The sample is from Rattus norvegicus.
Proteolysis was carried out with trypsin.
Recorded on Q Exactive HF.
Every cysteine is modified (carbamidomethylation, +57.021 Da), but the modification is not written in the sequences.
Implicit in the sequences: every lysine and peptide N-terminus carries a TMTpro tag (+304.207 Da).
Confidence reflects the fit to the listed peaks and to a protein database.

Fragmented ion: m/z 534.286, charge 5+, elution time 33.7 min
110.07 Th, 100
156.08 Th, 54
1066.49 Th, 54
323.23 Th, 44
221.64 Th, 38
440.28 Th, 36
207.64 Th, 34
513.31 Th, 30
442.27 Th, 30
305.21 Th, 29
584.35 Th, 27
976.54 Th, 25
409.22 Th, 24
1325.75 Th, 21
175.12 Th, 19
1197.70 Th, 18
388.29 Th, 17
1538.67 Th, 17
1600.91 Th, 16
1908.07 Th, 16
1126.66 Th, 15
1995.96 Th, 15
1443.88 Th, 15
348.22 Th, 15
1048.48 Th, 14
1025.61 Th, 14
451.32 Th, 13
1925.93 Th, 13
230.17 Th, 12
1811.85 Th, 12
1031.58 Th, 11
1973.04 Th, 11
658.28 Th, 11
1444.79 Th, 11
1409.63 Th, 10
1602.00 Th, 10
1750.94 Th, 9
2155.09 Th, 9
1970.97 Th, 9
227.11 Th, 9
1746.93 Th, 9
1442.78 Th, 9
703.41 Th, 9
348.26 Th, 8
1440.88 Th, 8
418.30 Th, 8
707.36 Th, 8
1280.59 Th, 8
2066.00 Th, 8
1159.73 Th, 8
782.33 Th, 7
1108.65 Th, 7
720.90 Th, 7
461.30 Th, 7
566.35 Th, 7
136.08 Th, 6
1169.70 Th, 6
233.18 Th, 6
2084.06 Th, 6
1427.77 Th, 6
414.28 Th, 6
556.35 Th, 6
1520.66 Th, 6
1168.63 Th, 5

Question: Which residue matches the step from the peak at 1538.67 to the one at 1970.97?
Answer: Delta = 432.30; match: lysine (K) with a TMTpro tag (residue mass 432.30).

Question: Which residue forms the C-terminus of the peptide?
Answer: Arginine [R].

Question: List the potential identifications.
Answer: HAALKEEVDQREEDYAR, probability 99%

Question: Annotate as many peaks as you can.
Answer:
m/z 110.07: imm. H
m/z 136.08: imm. Y
m/z 175.12: y1
m/z 221.64: b1 2+
m/z 305.21: whole tag
m/z 409.22: y3
m/z 414.28: a1
m/z 442.27: b1
m/z 513.31: b2
m/z 556.35: a3
m/z 584.35: b3
m/z 782.33: y6
m/z 1048.48: y8-H2O
m/z 1066.49: y8
m/z 1280.59: y10
m/z 1409.63: y11
m/z 1520.66: y12-H2O
m/z 1538.67: y12
m/z 1970.97: y13
m/z 2084.06: y14
m/z 2155.09: y15

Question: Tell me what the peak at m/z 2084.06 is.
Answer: m/z 2084.06 is labelled y14, which refers to the last 14 residues (LKEEVDQREEDYAR), charge 1+.